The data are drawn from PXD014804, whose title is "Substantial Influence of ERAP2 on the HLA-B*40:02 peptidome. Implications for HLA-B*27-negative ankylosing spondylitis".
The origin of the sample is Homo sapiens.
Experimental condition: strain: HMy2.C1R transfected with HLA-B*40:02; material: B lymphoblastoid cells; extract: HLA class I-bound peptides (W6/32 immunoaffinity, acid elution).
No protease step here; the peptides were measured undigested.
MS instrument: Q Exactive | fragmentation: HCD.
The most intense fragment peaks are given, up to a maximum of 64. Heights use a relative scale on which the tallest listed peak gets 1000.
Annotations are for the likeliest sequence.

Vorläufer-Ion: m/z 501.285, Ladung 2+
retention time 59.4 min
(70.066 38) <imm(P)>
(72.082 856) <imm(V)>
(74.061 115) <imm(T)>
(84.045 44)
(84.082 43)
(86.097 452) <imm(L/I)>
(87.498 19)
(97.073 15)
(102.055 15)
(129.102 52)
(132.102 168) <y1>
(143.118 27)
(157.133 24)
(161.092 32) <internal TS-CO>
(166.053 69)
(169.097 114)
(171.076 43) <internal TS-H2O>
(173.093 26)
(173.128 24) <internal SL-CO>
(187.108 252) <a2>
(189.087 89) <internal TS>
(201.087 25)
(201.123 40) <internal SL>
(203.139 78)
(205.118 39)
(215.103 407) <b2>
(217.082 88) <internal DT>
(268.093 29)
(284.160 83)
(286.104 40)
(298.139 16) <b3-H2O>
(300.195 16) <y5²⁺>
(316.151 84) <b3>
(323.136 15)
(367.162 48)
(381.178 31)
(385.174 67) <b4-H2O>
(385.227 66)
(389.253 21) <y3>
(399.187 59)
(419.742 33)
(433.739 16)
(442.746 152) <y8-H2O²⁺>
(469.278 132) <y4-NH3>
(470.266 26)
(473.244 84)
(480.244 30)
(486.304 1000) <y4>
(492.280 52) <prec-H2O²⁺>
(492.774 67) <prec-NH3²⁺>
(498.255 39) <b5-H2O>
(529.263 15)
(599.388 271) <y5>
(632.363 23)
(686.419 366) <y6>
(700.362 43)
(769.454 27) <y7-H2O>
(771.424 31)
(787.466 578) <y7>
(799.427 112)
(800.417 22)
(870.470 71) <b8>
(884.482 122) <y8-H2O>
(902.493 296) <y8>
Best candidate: VDTSLPRTL
Chance of being right: 99%
Modified residues: none | Share of listed intensity explained: 81% | Protein match: 116 kDa U5 small nuclear ribonucleoprotein component (EFTUD2, Q15029) | Species: Homo sapiens